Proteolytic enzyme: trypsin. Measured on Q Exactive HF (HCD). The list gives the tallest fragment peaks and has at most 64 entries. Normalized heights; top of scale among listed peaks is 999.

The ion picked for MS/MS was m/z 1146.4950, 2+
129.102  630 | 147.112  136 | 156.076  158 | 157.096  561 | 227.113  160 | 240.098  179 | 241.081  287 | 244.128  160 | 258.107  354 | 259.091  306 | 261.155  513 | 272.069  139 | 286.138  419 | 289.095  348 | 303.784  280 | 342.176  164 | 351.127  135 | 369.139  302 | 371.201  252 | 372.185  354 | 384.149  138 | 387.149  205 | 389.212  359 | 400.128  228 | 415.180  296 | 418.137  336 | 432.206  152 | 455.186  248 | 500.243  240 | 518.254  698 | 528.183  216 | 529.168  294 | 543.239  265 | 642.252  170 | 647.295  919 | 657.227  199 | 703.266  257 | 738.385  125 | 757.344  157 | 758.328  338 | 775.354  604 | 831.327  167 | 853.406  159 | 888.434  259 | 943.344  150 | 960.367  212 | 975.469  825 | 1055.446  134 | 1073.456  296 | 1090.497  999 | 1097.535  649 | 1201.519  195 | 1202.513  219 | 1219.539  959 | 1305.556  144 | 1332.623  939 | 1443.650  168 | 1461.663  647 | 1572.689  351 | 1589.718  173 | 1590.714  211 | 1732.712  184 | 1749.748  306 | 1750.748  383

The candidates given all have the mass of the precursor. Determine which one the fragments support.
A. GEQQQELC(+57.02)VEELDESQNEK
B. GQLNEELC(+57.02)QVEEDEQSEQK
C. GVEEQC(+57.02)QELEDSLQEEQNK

Answer C: GVEEQC(+57.02)QELEDSLQEEQNK.

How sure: near certain, 99%
Interpreted peaks:
129.102 a2
147.112 y1
157.096 b2
240.098 internal EQ-H2O
241.081 internal EE-H2O
244.128 y2-NH3
258.107 internal EQ
259.091 internal EE
261.155 y2
286.138 b3
289.095 internal QC(+57.02)
369.139 internal EEQ-H2O
371.201 y3-H2O
372.185 y3-NH3
387.149 internal EEQ
389.212 y3
400.128 internal EQC(+57.02)-H2O
415.180 b4
418.137 internal EQC(+57.02)
500.243 y4-H2O
518.254 y4
543.239 b5
647.295 y5
703.266 b6
757.344 y6-H2O
758.328 y6-NH3
775.354 y6
831.327 b7
888.434 y7
943.344 b8-NH3
960.367 b8
975.469 y8
1055.446 b9-H2O
1073.456 b9
1090.497 y9
1201.519 y10-H2O
1202.513 y10-H2O 13C
1219.539 y10
1332.623 y11
1443.650 y12-H2O
1461.663 y12
1572.689 y13-NH3
1589.718 y13
1590.714 y13 13C
1732.712 y14-NH3
1749.748 y14
1750.748 y14 13C